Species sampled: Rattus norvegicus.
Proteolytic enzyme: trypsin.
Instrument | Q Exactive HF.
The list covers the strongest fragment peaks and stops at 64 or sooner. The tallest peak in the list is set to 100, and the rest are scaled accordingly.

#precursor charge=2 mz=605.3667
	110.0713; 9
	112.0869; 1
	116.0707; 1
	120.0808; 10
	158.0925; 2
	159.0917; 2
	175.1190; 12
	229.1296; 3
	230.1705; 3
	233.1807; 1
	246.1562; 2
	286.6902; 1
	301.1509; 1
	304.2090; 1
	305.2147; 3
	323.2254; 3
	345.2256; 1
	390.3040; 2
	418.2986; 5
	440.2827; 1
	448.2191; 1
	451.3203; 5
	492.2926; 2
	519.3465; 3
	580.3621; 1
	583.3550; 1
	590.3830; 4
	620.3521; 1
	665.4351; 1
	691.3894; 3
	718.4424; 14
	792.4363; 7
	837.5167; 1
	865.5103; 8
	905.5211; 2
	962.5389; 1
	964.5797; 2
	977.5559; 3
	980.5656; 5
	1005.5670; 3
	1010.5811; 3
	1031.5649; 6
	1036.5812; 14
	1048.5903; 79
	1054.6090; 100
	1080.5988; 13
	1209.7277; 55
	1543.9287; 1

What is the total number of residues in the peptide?
The peptide has 8 residues.

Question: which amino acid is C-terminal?
That is arginine (R).

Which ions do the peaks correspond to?
1209.7277  precursor
718.4424  b4
175.1190  y1
120.0808  imm F
865.5103  b5
792.4363  y7
418.2986  b1
590.3830  b3
305.2147  intact tag
691.3894  y6
519.3465  b2
229.1296  y2-NH3
964.5797  b6
158.0925  y1-NH3
246.1562  y2
390.3040  a1
492.2926  y4
448.2191  internal TAQF
620.3521  y5
112.0869  imm R-NH3
301.1509  internal TAQ
837.5167  a5
345.2256  y3

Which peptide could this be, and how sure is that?
- [TMTpro]-LTAQFVAR, confident, 99%

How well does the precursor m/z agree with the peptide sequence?
The m/z calculates to 605.3674, so the error is -1.1 ppm.

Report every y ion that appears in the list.
y1, y2, y3, y4, y5, y6 and y7.

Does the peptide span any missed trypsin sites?
No.

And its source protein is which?
Splicing factor 3A subunit 1 (Sf3a1, D3ZQM0), residues 169 to 176.